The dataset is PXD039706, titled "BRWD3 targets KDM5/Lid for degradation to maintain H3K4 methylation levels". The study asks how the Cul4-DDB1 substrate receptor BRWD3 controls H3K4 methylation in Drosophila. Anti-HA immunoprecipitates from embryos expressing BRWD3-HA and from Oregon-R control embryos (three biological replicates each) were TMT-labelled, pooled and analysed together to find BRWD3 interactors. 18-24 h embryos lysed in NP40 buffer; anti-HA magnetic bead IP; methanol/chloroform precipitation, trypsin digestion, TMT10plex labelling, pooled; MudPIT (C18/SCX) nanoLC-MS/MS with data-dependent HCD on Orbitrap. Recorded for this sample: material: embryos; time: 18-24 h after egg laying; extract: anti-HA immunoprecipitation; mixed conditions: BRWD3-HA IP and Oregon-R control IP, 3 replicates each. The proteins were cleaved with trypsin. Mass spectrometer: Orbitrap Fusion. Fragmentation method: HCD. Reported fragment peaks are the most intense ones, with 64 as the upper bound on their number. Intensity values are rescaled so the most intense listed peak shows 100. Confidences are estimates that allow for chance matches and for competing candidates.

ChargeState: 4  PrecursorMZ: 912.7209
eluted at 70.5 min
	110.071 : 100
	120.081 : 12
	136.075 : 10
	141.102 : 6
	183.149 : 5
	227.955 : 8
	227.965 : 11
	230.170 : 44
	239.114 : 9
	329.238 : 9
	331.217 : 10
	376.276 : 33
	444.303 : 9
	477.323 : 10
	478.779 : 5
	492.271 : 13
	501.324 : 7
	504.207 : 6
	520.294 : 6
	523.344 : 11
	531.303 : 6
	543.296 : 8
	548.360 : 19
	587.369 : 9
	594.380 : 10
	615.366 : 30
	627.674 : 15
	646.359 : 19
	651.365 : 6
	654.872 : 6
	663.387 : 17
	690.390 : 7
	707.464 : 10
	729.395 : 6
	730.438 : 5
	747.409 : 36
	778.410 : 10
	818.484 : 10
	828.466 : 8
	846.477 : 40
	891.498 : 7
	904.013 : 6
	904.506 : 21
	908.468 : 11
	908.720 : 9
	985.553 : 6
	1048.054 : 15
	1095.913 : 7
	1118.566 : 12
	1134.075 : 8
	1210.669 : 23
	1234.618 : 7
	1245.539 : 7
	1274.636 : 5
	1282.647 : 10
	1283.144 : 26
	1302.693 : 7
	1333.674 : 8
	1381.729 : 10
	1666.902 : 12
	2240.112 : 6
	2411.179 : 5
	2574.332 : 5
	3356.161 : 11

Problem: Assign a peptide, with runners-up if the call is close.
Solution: [TMT6plex]-VSTETVHTPAEGDFSNVRPINFEIDDATK[TMT6plex], probability 0.99

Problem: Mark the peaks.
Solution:
376.276: y1
477.323: y2
548.360: y3
663.387: y4
778.410: y5
891.498: y6
1048.054: y16²⁺
1134.075: y18²⁺
1282.647: y21²⁺
329.238: b1
646.359: b4
747.409: b5
846.477: b6
492.271: b7²⁺
729.395: b5-H2O
828.466: b6-H2O
1118.566: b19-H2O²⁺
818.484: a6
908.468: parent-NH3⁴⁺
239.114: int. HT
110.071: imm. H
120.081: imm. F
230.170: whole tag
908.720: parent-NH3⁴⁺ 13C
1283.144: y21²⁺ 13C

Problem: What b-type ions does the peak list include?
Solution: b1, b4, b5, b6 and b7.

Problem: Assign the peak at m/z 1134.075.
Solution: Peak m/z 1134.075 -> y18²⁺: the last 18 residues (GDFSNVRPINFEIDDATK), charge 2+.